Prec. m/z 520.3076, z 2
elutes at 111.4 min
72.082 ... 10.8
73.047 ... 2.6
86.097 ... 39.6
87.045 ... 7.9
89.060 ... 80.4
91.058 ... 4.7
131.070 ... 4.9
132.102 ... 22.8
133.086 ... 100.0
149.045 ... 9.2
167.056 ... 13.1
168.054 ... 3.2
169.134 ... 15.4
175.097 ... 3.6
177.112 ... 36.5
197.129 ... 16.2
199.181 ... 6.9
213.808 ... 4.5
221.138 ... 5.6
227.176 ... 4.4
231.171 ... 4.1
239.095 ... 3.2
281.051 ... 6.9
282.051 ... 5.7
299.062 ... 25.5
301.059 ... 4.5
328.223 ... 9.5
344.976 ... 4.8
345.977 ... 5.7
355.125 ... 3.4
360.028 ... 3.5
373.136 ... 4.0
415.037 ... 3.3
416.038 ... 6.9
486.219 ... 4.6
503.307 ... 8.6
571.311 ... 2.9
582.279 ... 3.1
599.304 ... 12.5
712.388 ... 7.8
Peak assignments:
132.102: y1 +L
231.171: y2 +V
328.223: y3 +P
227.176: b2 +IL
599.304: b5 +EEN
712.388: b6 +I
582.279: b5-NH3
199.181: a2
571.311: a5
355.125: internal EEN-H2O
373.136: internal EEN
486.219: internal LEEN
72.082: imm(V)
86.097: imm(L/I)
Top hit: ILEENIPVL
Estimated confidence: confident, 99%
Formula: C48H82N10O15; Monoisotopic mass: 1038.5961 Da; Intensity explained: 26%; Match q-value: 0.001; Source protein: Breast carcinoma-amplified sequence 4 (BCAS4, Q8TDM0); Species: Homo sapiens; Observed mass: 1038.601 Da

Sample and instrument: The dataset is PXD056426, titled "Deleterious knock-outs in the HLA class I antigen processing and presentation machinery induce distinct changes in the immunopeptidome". organism=Homo sapiens. Sample details: strain: HAP1; material: cultured cells; extract: HLA class I immunopeptides (W6/32 immunoprecipitation). Enzyme: none (no digestion step). Tandem mass spectra were obtained on Q Exactive HF by means of HCD fragmentation.